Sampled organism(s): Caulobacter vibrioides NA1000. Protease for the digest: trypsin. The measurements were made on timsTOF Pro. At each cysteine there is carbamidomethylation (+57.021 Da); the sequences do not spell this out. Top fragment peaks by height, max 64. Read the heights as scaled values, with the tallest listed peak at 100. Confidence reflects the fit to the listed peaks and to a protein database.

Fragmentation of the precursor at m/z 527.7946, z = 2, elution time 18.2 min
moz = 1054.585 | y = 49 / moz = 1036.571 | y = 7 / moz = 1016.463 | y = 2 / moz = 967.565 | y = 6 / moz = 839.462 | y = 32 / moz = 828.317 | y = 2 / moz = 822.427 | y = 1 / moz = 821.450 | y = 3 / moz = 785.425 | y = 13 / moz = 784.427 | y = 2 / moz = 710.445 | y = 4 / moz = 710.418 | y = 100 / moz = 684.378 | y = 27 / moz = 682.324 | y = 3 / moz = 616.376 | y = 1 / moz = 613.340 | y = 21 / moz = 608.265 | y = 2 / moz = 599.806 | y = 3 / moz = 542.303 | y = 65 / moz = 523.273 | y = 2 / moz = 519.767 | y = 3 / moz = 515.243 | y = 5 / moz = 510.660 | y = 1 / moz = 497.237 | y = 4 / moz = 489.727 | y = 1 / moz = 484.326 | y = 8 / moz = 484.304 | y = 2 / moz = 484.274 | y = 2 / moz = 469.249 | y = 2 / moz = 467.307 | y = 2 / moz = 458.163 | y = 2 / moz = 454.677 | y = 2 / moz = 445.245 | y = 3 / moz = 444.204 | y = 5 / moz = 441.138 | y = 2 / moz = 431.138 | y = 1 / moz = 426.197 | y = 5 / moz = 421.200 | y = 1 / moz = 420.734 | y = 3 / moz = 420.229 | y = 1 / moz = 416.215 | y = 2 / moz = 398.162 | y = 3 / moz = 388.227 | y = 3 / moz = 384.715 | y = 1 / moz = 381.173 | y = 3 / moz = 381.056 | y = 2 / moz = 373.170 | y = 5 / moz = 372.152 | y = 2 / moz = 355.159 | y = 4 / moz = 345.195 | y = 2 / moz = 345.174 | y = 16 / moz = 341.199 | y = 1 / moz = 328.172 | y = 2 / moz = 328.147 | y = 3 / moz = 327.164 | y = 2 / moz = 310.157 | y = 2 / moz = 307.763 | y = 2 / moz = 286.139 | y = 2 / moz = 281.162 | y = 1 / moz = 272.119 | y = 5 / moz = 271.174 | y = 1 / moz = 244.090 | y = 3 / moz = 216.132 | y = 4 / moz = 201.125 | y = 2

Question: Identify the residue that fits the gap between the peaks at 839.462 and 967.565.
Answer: The gap is 128.103, which matches lysine (K), residue mass 128.095.

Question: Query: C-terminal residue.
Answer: Arginine (R)

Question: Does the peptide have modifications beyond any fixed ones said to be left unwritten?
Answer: No modification to report.

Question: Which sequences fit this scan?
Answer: SKEPEPVIR
Certainty: high, 90%

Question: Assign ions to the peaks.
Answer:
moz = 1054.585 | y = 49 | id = precursor / moz = 1036.571 | y = 7 | id = ? / moz = 1016.463 | y = 2 | id = ? / moz = 967.565 | y = 6 | id = y8 / moz = 839.462 | y = 32 | id = y7 / moz = 828.317 | y = 2 | id = ? / moz = 822.427 | y = 1 | id = y7-NH3 / moz = 821.450 | y = 3 | id = y7-H2O / moz = 785.425 | y = 13 | id = ? / moz = 784.427 | y = 2 | id = ? / moz = 710.445 | y = 4 | id = ? / moz = 710.418 | y = 100 | id = y6 / moz = 684.378 | y = 27 | id = ? / moz = 682.324 | y = 3 | id = ? / moz = 616.376 | y = 1 | id = ? / moz = 613.340 | y = 21 | id = ? / moz = 608.265 | y = 2 | id = ? / moz = 599.806 | y = 3 | id = ? / moz = 542.303 | y = 65 | id = ? / moz = 523.273 | y = 2 | id = ? / moz = 519.767 | y = 3 | id = ? / moz = 515.243 | y = 5 | id = ? / moz = 510.660 | y = 1 | id = ? / moz = 497.237 | y = 4 | id = ? / moz = 489.727 | y = 1 | id = ? / moz = 484.326 | y = 8 | id = y4 / moz = 484.304 | y = 2 | id = ? / moz = 484.274 | y = 2 | id = y8++ / moz = 469.249 | y = 2 | id = ? / moz = 467.307 | y = 2 | id = ? / moz = 458.163 | y = 2 | id = ? / moz = 454.677 | y = 2 | id = ? / moz = 445.245 | y = 3 | id = ? / moz = 444.204 | y = 5 | id = ? / moz = 441.138 | y = 2 | id = ? / moz = 431.138 | y = 1 | id = ? / moz = 426.197 | y = 5 | id = ? / moz = 421.200 | y = 1 | id = ? / moz = 420.734 | y = 3 | id = ? / moz = 420.229 | y = 1 | id = y7++ / moz = 416.215 | y = 2 | id = ? / moz = 398.162 | y = 3 | id = ? / moz = 388.227 | y = 3 | id = ? / moz = 384.715 | y = 1 | id = ? / moz = 381.173 | y = 3 | id = ? / moz = 381.056 | y = 2 | id = ? / moz = 373.170 | y = 5 | id = ? / moz = 372.152 | y = 2 | id = ? / moz = 355.159 | y = 4 | id = ? / moz = 345.195 | y = 2 | id = ? / moz = 345.174 | y = 16 | id = b3 / moz = 341.199 | y = 1 | id = ? / moz = 328.172 | y = 2 | id = ? / moz = 328.147 | y = 3 | id = b3-NH3 / moz = 327.164 | y = 2 | id = b3-H2O / moz = 310.157 | y = 2 | id = ? / moz = 307.763 | y = 2 | id = ? / moz = 286.139 | y = 2 | id = b5++ / moz = 281.162 | y = 1 | id = ? / moz = 272.119 | y = 5 | id = ? / moz = 271.174 | y = 1 | id = y2-NH3 / moz = 244.090 | y = 3 | id = ? / moz = 216.132 | y = 4 | id = b2 / moz = 201.125 | y = 2 | id = ?

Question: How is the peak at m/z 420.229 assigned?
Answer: m/z 420.229 = y7++; the last 7 residues (EPEPVIR), charge 2+.